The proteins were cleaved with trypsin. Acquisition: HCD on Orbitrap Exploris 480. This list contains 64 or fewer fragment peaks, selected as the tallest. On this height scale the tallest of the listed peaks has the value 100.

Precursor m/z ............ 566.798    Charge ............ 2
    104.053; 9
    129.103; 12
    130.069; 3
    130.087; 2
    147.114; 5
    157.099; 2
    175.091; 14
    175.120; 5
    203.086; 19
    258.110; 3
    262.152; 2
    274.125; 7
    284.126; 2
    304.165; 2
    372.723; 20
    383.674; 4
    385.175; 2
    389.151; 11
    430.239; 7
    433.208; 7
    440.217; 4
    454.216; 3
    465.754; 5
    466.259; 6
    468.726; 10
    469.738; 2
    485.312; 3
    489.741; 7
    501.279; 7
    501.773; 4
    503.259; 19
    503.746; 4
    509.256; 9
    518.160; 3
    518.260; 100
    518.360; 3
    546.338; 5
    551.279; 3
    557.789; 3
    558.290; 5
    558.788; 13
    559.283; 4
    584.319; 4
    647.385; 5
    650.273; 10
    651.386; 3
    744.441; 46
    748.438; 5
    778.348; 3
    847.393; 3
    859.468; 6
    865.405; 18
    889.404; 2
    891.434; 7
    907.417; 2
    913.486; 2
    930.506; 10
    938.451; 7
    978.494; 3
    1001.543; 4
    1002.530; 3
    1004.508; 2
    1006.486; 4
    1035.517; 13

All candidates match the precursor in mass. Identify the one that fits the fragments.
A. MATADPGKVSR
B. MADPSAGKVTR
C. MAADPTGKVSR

Choice C, MAADPTGKVSR. Matched b and y ions per candidate: 8 for A, 6 for B and 15 for C.

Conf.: 99%
Peak annotations: 175.120 (y1 +R); 262.152 (y2 +S); 546.338 (y5 +GKV); 647.385 (y6 +T); 744.441 (y7 +P); 372.723 (y7^2); 859.468 (y8 +D); 430.239 (y8^2); 930.506 (y9 +A); 465.754 (y9^2); 1001.543 (y10 +A); 501.279 (y10^2); 203.086 (b2 +MA); 274.125 (b3 +A); 389.151 (b4 +D); 913.486 (y9-NH3); 175.091 (a2); 557.789 (precursor-H2O^2); 258.110 (AAD internal); 284.126 (ADP internal); 385.175 (ADPT internal); 104.053 (Imm-M); 466.259 (y9^2+i)